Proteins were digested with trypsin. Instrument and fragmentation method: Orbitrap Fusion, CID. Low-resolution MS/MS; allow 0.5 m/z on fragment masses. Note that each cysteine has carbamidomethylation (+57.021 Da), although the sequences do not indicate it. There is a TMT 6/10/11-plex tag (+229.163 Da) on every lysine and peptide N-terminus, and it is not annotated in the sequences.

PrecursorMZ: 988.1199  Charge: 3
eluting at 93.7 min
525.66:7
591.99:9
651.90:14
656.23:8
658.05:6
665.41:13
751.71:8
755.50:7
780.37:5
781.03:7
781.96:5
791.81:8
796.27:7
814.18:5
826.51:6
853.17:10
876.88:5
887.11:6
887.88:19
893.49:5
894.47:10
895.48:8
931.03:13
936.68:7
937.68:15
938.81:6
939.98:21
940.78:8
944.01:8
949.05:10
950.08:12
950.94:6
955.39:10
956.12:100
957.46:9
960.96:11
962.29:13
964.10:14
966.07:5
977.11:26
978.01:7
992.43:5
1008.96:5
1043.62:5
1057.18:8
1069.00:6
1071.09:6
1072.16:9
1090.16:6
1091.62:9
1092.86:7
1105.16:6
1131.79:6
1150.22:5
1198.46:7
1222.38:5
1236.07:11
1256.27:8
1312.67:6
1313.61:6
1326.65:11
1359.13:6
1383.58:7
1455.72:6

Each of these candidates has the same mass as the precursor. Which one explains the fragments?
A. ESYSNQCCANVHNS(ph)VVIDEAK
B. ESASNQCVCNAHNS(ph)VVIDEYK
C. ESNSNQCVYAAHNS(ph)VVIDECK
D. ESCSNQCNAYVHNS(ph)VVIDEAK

Choice C (ESNSNQCVYAAHNS(ph)VVIDECK).

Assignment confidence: 98%
Annotation:
665.41,y3
755.50,y10++
780.37,y4
826.51,y12++
853.17,b13++
887.88,b14-H3PO4++
893.49,y5
957.46,y14++
977.11,b15-H2O++
992.43,y6
1091.62,y7